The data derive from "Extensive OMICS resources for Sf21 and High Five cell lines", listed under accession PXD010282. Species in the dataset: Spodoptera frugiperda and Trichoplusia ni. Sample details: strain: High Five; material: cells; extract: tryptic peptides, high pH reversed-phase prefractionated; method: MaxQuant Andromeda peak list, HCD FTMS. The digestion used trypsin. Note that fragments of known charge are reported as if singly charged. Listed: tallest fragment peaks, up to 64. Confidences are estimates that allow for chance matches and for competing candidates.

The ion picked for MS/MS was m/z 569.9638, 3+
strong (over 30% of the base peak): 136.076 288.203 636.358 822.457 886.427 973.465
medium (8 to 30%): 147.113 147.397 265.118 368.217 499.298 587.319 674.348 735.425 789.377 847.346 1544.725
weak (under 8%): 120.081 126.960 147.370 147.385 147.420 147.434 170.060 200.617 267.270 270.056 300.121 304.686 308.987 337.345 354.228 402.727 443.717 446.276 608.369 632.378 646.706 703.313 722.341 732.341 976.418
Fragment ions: 288.203: y(2) +LR; 587.319: y(5) +PSD; 674.348: y(6) +S; 789.377: y(7) +D; 886.427: y(8) +P; 443.717: y(8)++; 973.465: y(9) +S; 499.298: b(4); 636.358: b(5) +H; 735.425: b(6) +V; 368.217: b(6)++; 822.457: b(7) +S; 402.727: b(7)-H2O++; 300.121: SPD internal
Best candidate: RQTIHVSPDSPSDLR
How sure: 0.99
Modified residues: none
Elemental formula: C71H118N24O25
Precursor error: -0.2 ppm
Bond coverage: 8 of 14
Precursor neutral mass: 1706.870 Da
Stretches of unproven order: R1-I4, P11-D13, L14-R15